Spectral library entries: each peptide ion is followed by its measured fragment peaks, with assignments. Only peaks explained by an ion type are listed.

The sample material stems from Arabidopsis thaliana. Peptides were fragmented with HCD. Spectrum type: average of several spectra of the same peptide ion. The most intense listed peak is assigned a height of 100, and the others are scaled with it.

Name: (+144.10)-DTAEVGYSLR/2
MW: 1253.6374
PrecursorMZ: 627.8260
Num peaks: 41
136.076 56 Y immonium
145.097 7 int(TA-CO)
145.108 16 whole tag
157.109 7 y1-H2O
158.092 41 y1-NH3
173.092 6 int(TA)
173.128 32 int(SL-CO)
175.119 100 y1
183.113 5 int(SL-H2O)
193.097 12 int(GY-CO)
201.087 10 int(AE)
201.124 17 int(SL)
221.092 8 int(GY)
260.137 79 b1
271.177 20 y2-NH3
288.203 11 y2
290.115 15 int(GYS-H2O)
300.155 4 int(AEV)
302.134 7 int(TAE)
308.124 12 int(GYS)
333.190 14 a2
343.174 8 b2-H2O
358.207 18 y3-NH3
361.184 32 b2
375.233 10 y3
404.226 13 a3
414.210 11 b3-H2O
432.221 33 b3
521.273 5 y4-NH3
533.266 9 a4
543.253 9 b4-H2O
561.264 58 b4
578.292 6 y5-NH3
595.320 36 y5
660.330 13 b5
694.388 52 y6
717.354 24 b6
805.417 6 y7-H2O
823.429 19 y7
894.469 22 y8
995.516 38 y9
Probability correct: 0.99